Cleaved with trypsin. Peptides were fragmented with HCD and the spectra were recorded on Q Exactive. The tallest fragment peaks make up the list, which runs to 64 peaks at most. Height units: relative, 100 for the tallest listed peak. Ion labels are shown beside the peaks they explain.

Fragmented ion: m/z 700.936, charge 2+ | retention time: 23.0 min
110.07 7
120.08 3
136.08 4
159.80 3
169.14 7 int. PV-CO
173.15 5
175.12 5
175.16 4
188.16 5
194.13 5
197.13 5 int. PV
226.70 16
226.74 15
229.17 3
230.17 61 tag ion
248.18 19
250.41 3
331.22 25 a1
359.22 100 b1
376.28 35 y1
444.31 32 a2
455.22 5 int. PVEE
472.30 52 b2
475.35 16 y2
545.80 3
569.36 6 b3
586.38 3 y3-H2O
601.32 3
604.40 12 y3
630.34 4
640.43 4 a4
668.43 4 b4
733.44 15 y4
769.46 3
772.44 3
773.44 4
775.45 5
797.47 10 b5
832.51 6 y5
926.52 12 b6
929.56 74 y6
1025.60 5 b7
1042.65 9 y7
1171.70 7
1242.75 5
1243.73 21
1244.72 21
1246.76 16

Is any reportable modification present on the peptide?
Yes, it is modified: a TMT 6/10/11-plex tag on the N-terminus and a TMT 6/10/11-plex tag on K8.

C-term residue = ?
Lysine (K)

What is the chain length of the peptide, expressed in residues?
8 residues.

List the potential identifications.
(+229.16)-EIPVEEVK(+229.16), confident, 99%

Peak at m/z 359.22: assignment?
m/z 359.22 is b1: the first residue (E), charge 1+.

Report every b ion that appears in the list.
b1, b2, b3, b4, b5, b6 and b7.

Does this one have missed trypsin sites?
No missed sites.

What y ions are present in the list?
y1, y2, y3, y4, y5, y6 and y7.